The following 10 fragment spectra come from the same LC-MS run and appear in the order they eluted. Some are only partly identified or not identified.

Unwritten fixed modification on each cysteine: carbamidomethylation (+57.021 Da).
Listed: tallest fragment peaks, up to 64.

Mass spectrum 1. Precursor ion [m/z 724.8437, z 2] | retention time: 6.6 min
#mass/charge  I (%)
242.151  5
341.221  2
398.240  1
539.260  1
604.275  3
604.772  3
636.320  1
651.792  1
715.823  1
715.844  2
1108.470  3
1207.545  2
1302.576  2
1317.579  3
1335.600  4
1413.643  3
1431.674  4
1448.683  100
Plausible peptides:
#1 LQVGDDNAHGHASK | 90%
Mods: none; Calculated monoisotopic mass: 1447.6804 Da; Protein match: ATP synthase subunit a (atpB, B2UNY0)
Assignments: 636.320 y6, 1108.470 y11, 1207.545 y12, 604.275 y12++, 1335.600 y13, 242.151 b2, 341.221 b3, 398.240 b4, 1302.576 b13, 651.792 b13++, 1317.579 y13-H2O, 715.844 parent-H2O++, 1448.683 parent, 604.772 y12++ iso1

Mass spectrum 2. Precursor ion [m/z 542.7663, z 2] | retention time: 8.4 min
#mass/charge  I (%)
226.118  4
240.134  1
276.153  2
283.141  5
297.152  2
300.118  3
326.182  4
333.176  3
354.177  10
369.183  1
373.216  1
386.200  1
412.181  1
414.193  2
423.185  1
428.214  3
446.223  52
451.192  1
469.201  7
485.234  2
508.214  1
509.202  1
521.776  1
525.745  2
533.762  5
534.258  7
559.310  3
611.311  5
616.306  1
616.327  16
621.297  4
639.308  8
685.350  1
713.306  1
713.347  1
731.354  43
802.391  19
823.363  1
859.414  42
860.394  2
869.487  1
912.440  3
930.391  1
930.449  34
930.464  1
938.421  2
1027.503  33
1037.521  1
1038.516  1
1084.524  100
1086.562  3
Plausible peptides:
#1 (-17.03)-QTSQVQPGEK | 90%
Mods: cyclisation to pyroglutamate on the N-terminus; Calculated monoisotopic mass: 1083.5197 Da; Protein match: Exodeoxyribonuclease 7 large subunit (xseA, A0A2N8HC82)
Assignments: 276.153 y2, 333.176 y3, 300.118 b3, 938.421 b9, 428.214 y8-NH3++, 533.762 parent-H2O++, 534.258 parent-NH3++, 1084.524 parent

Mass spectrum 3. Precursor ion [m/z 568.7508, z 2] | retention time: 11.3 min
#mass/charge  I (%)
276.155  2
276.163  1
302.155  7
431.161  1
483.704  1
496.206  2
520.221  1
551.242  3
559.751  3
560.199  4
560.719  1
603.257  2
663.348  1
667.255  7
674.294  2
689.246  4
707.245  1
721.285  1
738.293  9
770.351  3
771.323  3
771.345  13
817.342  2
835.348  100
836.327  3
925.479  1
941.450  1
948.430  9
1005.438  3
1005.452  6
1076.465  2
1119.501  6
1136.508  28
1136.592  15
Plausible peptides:
#1 MGLPAM(+15.99)DEEK | 99%
Mods: oxidation on M6; Calculated monoisotopic mass: 1135.4889 Da; Protein match: Adenylosuccinate synthetase (purA, B2UPQ6)
Assignments: 276.155 y2, 520.221 y4, 667.255 y5, 738.293 y6, 835.348 y7, 948.430 y8, 1005.452 y9, 302.155 b3, 603.257 y5-CH4SO, 674.294 y6-CH4SO, 771.345 y7-CH4SO, 817.342 y7-H2O, 941.450 y9-CH4SO, 559.751 parent-H2O++, 431.161 internal PAM(+15.99)D, 560.199 internal PAM(+15.99)DE, 689.246 internal PAM(+15.99)DEE

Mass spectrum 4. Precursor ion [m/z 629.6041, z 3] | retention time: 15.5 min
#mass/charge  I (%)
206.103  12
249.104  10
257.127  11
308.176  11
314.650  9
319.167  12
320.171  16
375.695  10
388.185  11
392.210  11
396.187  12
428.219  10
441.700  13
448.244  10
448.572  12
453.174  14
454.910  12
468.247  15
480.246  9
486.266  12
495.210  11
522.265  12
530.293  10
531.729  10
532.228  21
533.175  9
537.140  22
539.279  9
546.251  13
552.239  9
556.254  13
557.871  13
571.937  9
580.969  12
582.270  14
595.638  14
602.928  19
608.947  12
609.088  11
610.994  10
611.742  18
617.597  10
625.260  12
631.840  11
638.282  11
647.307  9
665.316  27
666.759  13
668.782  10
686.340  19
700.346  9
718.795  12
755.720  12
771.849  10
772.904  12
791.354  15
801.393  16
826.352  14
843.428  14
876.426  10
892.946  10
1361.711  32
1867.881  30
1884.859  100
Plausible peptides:
#1 EGHEVICM(+15.99)DNFFTGSK | 90%
Mods: oxidation on M8; Calculated monoisotopic mass: 1885.7975 Da; Protein match: UDP-glucuronate decarboxylase (Amuc_1726, B2UMI8)
Assignments: 392.210 y4, 539.279 y5, 686.340 y6, 531.729 y9++, 611.742 y10++, 453.174 b4, 552.239 b5, 665.316 b6, 647.307 b6-H2O

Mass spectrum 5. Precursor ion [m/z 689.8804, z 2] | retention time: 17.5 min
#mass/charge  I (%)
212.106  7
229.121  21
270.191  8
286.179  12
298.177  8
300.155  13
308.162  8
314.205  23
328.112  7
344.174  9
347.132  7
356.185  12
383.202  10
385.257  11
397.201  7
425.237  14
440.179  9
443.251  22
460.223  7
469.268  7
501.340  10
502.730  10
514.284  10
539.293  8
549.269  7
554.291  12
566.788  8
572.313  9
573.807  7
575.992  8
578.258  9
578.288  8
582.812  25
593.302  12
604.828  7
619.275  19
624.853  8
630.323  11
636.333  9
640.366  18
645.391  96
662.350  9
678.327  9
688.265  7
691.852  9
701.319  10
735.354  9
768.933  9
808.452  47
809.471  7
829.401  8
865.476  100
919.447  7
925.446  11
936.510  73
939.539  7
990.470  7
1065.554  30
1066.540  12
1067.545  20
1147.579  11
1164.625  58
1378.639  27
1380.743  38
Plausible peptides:
#1 TLVEAGYGSQLLK | 99%
Mods: none; Calculated monoisotopic mass: 1377.7504 Da; Protein match: DUF218 domain-containing protein (Amuc_1773, B2UMN5)
Assignments: 501.340 y4, 645.391 y6, 808.452 y7, 865.476 y8, 936.510 y9, 1065.554 y10, 1164.625 y11, 582.812 y11++, 314.205 b3, 443.251 b4, 514.284 b5, 1147.579 y11-NH3, 573.807 y11-H2O++, 425.237 b4-H2O, 300.155 internal VEA

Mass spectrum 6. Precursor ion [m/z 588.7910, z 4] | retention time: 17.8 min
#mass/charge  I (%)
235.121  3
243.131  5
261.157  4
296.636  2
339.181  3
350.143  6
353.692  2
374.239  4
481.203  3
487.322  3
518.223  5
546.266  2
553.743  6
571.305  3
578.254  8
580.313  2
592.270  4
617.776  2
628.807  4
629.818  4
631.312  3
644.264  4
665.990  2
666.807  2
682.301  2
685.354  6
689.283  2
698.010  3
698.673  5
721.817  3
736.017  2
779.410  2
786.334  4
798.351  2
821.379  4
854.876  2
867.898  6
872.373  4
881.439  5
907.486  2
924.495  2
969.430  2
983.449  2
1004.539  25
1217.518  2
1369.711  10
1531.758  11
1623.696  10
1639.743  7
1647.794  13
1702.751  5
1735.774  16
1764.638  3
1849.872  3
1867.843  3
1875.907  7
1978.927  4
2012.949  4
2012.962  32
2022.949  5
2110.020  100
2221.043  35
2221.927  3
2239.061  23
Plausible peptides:
#1 IEPHDLDYLDHPQEYIINK | 99%
Mods: none; Calculated monoisotopic mass: 2351.1434 Da; Protein match: Transcriptional regulator, MarR family with acetyltransferase activity (Amuc_0834, B2UQD2)
Assignments: 261.157 y2, 374.239 y3, 487.322 y4, 907.486 y7, 1004.539 y8, 571.305 y9++, 628.807 y10++, 1369.711 y11, 685.354 y11++, 1647.794 y13, 1875.907 y15, 2012.962 y16, 2110.020 y17, 2239.061 y18, 243.131 b2, 592.270 b5, 296.636 b5++, 983.449 b8, 1702.751 b14, 1978.927 b16, 698.010 b17+++, 736.017 b18+++, 2221.043 y18-H2O, 235.121 internal PH, 350.143 internal PHD, 481.203 internal HDLD, 518.223 internal PQEY, 578.254 internal PHDLD, 631.312 internal PQEYI

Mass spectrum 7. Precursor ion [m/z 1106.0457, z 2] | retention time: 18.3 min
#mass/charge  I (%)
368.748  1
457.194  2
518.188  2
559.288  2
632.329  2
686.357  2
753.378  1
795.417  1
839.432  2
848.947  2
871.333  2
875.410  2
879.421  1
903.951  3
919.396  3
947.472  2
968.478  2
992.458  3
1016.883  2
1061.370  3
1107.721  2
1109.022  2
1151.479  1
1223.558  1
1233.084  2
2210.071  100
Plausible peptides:
#1 FEKPGNYSIDLTVDGELASR | 60%
Assignments: 632.329 y6, 947.472 y9, 903.951 y17++, 559.288 b5

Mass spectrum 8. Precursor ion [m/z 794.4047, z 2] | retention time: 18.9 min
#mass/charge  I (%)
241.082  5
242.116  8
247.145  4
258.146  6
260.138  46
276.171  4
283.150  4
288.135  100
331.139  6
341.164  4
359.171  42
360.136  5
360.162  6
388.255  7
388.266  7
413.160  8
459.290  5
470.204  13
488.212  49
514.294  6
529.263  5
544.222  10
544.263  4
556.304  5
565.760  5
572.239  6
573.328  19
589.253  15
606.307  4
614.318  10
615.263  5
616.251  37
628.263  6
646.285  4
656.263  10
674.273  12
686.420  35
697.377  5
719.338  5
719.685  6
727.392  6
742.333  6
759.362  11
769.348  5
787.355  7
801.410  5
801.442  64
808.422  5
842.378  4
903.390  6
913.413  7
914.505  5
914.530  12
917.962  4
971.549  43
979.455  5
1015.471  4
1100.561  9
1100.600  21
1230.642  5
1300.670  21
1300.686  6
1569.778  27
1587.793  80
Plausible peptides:
#1 TWAEEGLDLNAIQK | 99%
Mods: none; Calculated monoisotopic mass: 1586.7940 Da; Protein match: Uncharacterized protein (Amuc_1127, B2UR68)
Assignments: 388.255 y3, 459.290 y4, 573.328 y5, 686.420 y6, 801.442 y7, 914.530 y8, 971.549 y9, 1100.600 y10, 1300.670 y12, 288.135 b2, 359.171 b3, 488.212 b4, 674.273 b6, 787.355 b7, 1015.471 b9, 258.146 y2-NH3, 556.304 y5-NH3, 606.307 y11-H2O++, 341.164 b3-H2O, 470.204 b4-H2O, 656.263 b6-H2O, 769.348 b7-H2O, 260.138 a2, 646.285 a6, 759.362 a7, 1587.793 parent

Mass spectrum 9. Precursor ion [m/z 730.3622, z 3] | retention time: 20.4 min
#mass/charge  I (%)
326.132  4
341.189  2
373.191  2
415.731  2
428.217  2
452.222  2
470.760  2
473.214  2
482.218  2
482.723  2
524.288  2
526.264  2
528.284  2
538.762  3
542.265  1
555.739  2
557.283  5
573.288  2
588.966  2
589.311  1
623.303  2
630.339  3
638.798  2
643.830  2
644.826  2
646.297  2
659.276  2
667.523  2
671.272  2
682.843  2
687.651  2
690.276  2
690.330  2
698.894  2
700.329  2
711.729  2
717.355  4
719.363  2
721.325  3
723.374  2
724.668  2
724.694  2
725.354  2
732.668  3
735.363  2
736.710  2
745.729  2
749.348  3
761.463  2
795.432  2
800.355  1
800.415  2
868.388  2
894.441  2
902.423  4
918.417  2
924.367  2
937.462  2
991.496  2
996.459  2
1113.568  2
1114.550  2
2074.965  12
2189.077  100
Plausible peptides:
#1 LPTGPINHMDPLWEQVEGR | 60%
Assignments: 717.355 y6, 452.222 y7++, 1113.568 y9, 557.283 y9++, 415.731 b8++, 538.762 b10++, 643.830 b12++, 700.329 y6-NH3, 902.423 y15-NH3++, 724.694 parent-NH3+++, 2189.077 parent

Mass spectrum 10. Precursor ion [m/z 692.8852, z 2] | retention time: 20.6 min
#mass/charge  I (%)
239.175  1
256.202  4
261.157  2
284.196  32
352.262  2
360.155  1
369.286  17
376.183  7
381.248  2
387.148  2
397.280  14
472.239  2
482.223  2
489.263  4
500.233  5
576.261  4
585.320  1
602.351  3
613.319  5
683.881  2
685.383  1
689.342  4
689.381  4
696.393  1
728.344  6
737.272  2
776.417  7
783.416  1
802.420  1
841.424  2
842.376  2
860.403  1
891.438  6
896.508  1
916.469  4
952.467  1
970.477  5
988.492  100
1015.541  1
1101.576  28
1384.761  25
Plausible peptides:
#1 LGILPDSSLIDNK | 99%
Mods: none; Calculated monoisotopic mass: 1383.7609 Da; Protein match: Phosphoribosylformylglycinamidine synthase (Amuc_0535, B2UP03)
Assignments: 261.157 y2, 376.183 y3, 489.263 y4, 602.351 y5, 689.381 y6, 776.417 y7, 891.438 y8, 988.492 y9, 1101.576 y10, 284.196 b3, 397.280 b4, 696.393 b7, 783.416 b8, 896.508 b9, 472.239 y4-NH3, 585.320 y5-NH3, 970.477 y9-H2O, 256.202 a3, 369.286 a4, 683.881 parent-H2O++, 1384.761 parent, 381.248 internal GILP, 387.148 internal PDSS, 500.233 internal PDSSL, 613.319 internal PDSSLI

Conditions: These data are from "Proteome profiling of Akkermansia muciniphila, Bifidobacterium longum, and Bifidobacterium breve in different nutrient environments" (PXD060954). Taxon: Akkermansia muciniphila ATCC BAA-835. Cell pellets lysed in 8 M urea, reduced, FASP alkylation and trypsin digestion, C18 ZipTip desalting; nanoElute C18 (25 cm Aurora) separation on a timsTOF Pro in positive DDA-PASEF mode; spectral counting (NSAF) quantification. Proteins were digested with trypsin. Which instrument? timsTOF Pro.